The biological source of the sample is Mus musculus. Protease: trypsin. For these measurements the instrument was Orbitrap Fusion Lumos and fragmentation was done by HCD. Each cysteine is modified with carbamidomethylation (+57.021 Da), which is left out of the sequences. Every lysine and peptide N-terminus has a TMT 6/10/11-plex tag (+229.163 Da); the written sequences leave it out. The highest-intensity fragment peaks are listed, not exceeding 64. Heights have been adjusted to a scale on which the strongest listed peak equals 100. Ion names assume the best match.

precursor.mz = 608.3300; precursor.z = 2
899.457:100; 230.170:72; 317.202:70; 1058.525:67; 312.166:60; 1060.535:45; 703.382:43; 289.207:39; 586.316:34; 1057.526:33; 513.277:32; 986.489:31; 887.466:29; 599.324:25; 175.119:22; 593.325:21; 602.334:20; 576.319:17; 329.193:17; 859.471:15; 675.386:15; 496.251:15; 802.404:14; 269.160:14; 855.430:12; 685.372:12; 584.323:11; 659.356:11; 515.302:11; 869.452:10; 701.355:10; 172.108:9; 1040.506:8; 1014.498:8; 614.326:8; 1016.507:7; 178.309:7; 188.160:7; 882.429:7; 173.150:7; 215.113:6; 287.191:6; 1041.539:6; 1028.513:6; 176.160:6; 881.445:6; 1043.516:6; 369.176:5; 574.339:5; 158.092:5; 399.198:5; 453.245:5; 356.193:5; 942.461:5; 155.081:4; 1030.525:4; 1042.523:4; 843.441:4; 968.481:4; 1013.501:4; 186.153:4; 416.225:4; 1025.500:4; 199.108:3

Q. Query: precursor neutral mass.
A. Using (m/z − 1.00728) × 2, the mass is 1214.645 Da.

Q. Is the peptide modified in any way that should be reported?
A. No modifications to list.

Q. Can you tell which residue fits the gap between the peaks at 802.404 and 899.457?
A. Observed difference: 97.053. Matching residue: proline (P). Residue mass: 97.053.

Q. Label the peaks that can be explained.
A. 175.119 y1 | 329.193 y3 | 416.225 y4 | 513.277 y5 | 614.326 y6 | 701.355 y7 | 802.404 y8 | 899.457 y9 | 317.202 b1 | 515.302 b3 | 602.334 b4 | 703.382 b5 | 887.466 b7 | 1041.539 b9 | 158.092 y1-NH3 | 215.113 y2-NH3 | 312.166 y3-NH3 | 399.198 y4-NH3 | 496.251 y5-NH3 | 881.445 y9-H2O | 882.429 y9-NH3 | 584.323 b4-H2O | 685.372 b5-H2O | 869.452 b7-H2O | 289.207 a1 | 574.339 a4 | 675.386 a5 | 859.471 a7 | 599.324 parent-H2O²⁺ | 155.081 internal PG | 199.108 internal PT | 230.170 cleaved tag

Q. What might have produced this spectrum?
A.
#1 SPTSTPSPGR (99%)

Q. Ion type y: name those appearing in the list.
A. y1, y3, y4, y5, y6, y7, y8 and y9.

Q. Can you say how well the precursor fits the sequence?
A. The mass error is -0.3 ppm, as the calculated m/z is 608.3302.

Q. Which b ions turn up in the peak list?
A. b1, b3, b4, b5, b7 and b9.

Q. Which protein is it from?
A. Sucrase-isomaltase, intestinal (Sis, F8VQM5), residues 43 to 52.